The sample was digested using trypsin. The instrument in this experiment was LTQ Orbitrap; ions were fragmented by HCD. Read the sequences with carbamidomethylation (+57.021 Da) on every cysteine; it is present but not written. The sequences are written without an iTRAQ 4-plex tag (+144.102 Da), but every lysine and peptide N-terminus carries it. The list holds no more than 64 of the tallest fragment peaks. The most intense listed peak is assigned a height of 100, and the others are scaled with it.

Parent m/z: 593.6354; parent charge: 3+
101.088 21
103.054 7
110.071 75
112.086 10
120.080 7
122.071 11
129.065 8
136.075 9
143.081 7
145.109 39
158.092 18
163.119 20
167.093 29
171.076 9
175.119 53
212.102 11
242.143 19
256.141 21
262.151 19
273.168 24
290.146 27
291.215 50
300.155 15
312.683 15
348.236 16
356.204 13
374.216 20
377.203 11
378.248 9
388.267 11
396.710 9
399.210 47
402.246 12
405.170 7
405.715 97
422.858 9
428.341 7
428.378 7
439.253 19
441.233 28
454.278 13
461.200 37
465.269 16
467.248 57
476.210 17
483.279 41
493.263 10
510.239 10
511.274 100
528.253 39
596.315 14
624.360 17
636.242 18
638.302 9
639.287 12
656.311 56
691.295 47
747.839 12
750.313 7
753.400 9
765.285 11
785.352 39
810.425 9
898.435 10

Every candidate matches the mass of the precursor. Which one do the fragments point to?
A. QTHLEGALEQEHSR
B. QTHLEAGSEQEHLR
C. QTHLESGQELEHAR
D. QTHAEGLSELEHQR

Answer: A
In terms of matched b and y ions, the counts are 18 for A, 11 for B, 9 for C and 7 for D.

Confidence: firm
Fragment annotation: y1 = 175.119; y2 = 262.151; y3 = 399.210; y4 = 528.253; y5 = 656.311; y6 = 785.352; y7 = 898.435; b1 = 273.168; b2 = 374.216; b3 = 511.274; b3^2+ = 256.141; b4 = 624.360; b4^2+ = 312.683; b5 = 753.400; b5^2+ = 377.203; b6 = 810.425; b6^2+ = 405.715; b7^2+ = 441.233; y1-17 = 158.092; y4-18 = 510.239; y5-18 = 638.302; y5-17 = 639.287; b2-18 = 356.204; b3-18 = 493.263; b6-18^2+ = 396.710; a3 = 483.279; int. GA = 129.065; int. LEG = 300.155; imm H = 110.071; imm R-17 = 112.086; whole tag = 145.109